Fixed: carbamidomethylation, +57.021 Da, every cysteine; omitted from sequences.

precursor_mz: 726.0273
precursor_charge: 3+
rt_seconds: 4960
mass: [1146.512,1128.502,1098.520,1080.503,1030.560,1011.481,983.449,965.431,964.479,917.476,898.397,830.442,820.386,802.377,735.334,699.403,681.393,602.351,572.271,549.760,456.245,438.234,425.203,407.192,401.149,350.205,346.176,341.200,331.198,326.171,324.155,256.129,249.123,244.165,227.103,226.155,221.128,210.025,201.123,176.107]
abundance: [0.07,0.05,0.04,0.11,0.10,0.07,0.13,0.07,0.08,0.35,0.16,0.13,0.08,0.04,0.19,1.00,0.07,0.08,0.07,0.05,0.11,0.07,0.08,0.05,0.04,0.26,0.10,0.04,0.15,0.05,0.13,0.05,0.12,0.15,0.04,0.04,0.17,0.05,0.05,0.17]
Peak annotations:
mz,ion
244.165,y2 +PK
331.198,y3 +S
602.351,y6 +GTL
699.403,y7 +P
350.205,y7^2
830.442,y8 +M
917.476,y9 +S
1030.560,y10 +L
964.479,y17^2
249.123,b2 +FT
346.176,b3 +P
572.271,b5 +PE
820.386,b7 +TF
983.449,b8 +Y
1146.512,b9 +Y
226.155,y2-H2O
681.393,y7-H2O
341.200,y7-H2O^2
802.377,b7-H2O
965.431,b8-H2O
1128.502,b9-H2O
221.128,a2
201.123,int. LS
227.103,int. PE
256.129,int. PGT
324.155,int. PPE
425.203,int. TPPE
456.245,int. PGTLS
735.334,int. PPETFY
Match: FTPPETFYYLSMPGTLSPK - secure
Monoisotopic mass: 2175.0598 Da | Bond coverage: 12 of 18 | Source protein: Alpha-glucosidase (PLOB_00004535, A0ABN8N9R5) | Residues the ladder does not order: F1-T2, P4-E5, T6-F7, G14-L16, P18-K19

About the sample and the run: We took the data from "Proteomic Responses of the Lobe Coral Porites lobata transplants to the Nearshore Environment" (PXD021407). organism=Porites lobata. Recorded for this sample: material: coral fragment; extract: host S9 post-mitochondrial protein fraction, tryptic digest. Proteins were proteolysed with trypsin. Recorded with HCD fragmentation (instrument: Q Exactive).